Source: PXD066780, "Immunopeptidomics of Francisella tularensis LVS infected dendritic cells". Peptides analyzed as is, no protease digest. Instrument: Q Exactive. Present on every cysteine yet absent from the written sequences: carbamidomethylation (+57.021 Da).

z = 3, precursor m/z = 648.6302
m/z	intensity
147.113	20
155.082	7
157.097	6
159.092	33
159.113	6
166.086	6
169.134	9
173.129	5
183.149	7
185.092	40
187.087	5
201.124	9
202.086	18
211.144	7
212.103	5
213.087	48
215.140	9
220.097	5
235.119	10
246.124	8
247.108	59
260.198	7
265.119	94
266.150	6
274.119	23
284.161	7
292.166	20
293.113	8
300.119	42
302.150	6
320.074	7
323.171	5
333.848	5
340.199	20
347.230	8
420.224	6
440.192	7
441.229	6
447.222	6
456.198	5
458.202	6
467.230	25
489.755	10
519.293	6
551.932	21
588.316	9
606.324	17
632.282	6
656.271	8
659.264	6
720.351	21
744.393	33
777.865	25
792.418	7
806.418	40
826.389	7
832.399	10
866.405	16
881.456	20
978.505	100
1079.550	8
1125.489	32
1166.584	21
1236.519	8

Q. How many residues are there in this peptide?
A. Residue count: 16.

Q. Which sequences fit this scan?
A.
#1 EYPDSWSTPHSYFSLK (near certain)

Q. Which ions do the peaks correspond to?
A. 147.11 [y1], 159.09 [immonium W], 260.20 [y2], 265.12 [a2], 293.11 [b2], 300.12 [PDS internal], 347.23 [y3], 441.23 [y7++], 489.76 [y8++], 632.28 [PHSYF internal], 720.35 [y12++], 744.39 [y6], 777.87 [y13++], 826.39 [y14++], 881.46 [y7], 978.51 [y8], 1079.55 [y9], 1166.58 [y10]